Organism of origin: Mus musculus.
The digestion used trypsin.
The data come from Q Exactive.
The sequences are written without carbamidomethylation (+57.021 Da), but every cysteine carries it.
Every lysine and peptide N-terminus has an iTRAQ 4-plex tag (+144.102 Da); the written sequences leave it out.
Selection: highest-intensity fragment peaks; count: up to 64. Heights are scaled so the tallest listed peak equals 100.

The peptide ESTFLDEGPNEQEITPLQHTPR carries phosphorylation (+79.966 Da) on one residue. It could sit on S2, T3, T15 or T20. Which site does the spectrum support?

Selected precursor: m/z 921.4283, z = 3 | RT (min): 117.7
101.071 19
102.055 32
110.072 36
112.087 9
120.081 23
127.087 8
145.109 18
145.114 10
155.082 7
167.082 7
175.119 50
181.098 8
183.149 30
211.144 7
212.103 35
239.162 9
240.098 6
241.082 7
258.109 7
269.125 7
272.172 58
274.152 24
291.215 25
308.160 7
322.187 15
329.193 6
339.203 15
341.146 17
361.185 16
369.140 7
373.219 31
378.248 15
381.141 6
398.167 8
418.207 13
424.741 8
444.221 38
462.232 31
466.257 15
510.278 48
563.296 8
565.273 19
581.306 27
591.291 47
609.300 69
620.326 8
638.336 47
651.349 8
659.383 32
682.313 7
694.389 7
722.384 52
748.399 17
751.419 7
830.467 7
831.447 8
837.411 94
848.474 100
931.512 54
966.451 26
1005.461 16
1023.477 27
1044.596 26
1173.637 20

Placement on T15 fits y_4 at 510.278, y_5 at 638.336 and y_7 at 848.474; placement on T20 does not. Modification at T15 explains b_4 at 609.300, b_5 at 722.384 and b_6 at 837.411; modification at T3 does not. The signal assigned to b_4 at 609.300, b_5 at 722.384 and b_6 at 837.411 is compatible with T15 and not with S2. Site assignment: T15 (ESTFLDEGPNEQEIT[Phospho]PLQHTPR).

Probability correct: 0.99
Peak labels: 175.119 is y_1 | 272.172 is y_2 | 373.219 is y_3 | 510.278 is y_4 | 638.336 is y_5 | 751.419 is y_6 | 848.474 is y_7 | 424.741 is y_7^2 | 274.152 is b_1 | 361.185 is b_2 | 462.232 is b_3 | 609.300 is b_4 | 722.384 is b_5 | 837.411 is b_6 | 966.451 is b_7 | 1023.477 is b_8 | 620.326 is y_5-18 | 830.467 is y_7-18 | 831.447 is y_7-17 | 931.512 is y_8-98 | 466.257 is y_8-98^2 | 1044.596 is y_9-98 | 1173.637 is y_10-98 | 651.349 is y_11-98^2 | 444.221 is b_3-18 | 591.291 is b_4-18 | 1005.461 is b_8-18 | 581.306 is a_4 | 694.389 is a_5 | 127.087 is int(GP-28) | 155.082 is int(GP) | 183.149 is int(PL-28) | 211.144 is int(PL) | 212.103 is int(PN) | 240.098 is int(EQ-18) | 258.109 is int(EQ) | 269.125 is int(GPN) | 339.203 is int(PLQ) | 341.146 is int(PNE) | 398.167 is int(EGPN) | 101.071 is immonium Q | 102.055 is immonium E | 110.072 is immonium H | 112.087 is immonium R-17 | 120.081 is immonium F | 145.109 is cleaved tag